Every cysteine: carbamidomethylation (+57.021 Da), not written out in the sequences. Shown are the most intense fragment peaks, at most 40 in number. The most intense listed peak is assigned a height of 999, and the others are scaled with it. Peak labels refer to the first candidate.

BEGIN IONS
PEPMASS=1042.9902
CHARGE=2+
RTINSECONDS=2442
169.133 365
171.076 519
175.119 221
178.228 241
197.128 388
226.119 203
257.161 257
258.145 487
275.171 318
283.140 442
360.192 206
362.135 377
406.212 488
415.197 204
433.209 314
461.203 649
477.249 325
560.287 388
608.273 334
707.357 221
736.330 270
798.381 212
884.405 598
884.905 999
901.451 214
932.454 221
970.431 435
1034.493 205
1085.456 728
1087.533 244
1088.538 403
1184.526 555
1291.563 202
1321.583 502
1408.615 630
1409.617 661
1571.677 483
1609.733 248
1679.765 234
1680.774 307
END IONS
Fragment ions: 275.17 (y_2), 406.21 (y_3), 477.25 (y_4), 970.43 (y_8), 1085.46 (y_9), 1184.53 (y_10), 1321.58 (y_11), 1408.62 (y_12), 1571.68 (y_13), 884.41 (y_15²⁺), 901.45 (b_8), 1679.77 (b_15), 257.16 (y_2-H2O), 258.15 (y_2-NH3), 169.13 (internal PV-CO), 197.13 (internal PV), 360.19 (internal PVY), 884.91 (y_15²⁺ iso1), 1409.62 (y_12 iso1), 1680.77 (b_15 iso1)
Likeliest peptide: LGFPVYSHVDYSNEAMQK (confident)
Theoretical neutral mass: 2083.9673 Da
Precursor error: -0.7 ppm
Backbone bonds with an ion: 10 of 17
Protein: Glycine N-acyltransferase (GLYAT, Q6IB77)
Protein positions: 257-274
Species: Homo sapiens

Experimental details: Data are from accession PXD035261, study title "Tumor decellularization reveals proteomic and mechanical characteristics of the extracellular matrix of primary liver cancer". The origin of the sample is Homo sapiens. The study characterizes the extracellular matrix of primary liver cancers (hepatocellular carcinoma and cholangiocarcinoma) by decellularizing tumor and adjacent liver tissue and profiling the matrix proteome, alongside mechanical testing. Tumor and adjacent non-tumor matrix scaffolds from patients were analyzed by label-free proteomics, some with repeat injections. Enzyme used for proteolysis: trypsin. Acquisition details: instrument Orbitrap Fusion Lumos, fragmentation HCD.